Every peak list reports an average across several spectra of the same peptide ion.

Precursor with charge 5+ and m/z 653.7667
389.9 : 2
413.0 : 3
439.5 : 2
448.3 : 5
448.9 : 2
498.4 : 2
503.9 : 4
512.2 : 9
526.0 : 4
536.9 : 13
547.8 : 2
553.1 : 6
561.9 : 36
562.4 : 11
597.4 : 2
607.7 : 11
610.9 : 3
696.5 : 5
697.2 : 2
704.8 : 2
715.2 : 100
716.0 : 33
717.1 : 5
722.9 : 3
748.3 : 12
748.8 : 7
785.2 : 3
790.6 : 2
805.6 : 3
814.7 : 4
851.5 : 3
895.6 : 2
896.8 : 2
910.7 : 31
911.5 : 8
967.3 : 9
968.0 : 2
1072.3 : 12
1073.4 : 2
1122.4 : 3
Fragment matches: y19³⁺ 715.2, b11²⁺ 561.9, y16²⁺ 910.7, y20³⁺ 748.3, y19²⁺ 1072.3, b10²⁺ 512.2, y17²⁺ 967.3, b9²⁺ 448.3, b5 526.0, b4 413.0, b11 1122.4
Match: GAFHLAVQAQVPIIPIAIQTYGHLFHPPTK (confidence 0.90)
Chemical formula: C156H238N40O37; Monoisotopic mass: 3263.7972 Da; Bonds covered: 7 of 29; Protein: Uncharacterized acyltransferase C1851.02 (SPAC1851.02, Q9US20); Taxon: Schizosaccharomyces pombe

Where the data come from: Sample organism: Schizosaccharomyces pombe. The spectra were recorded with CID fragmentation. Low-resolution MS/MS; allow 0.5 m/z on fragment masses.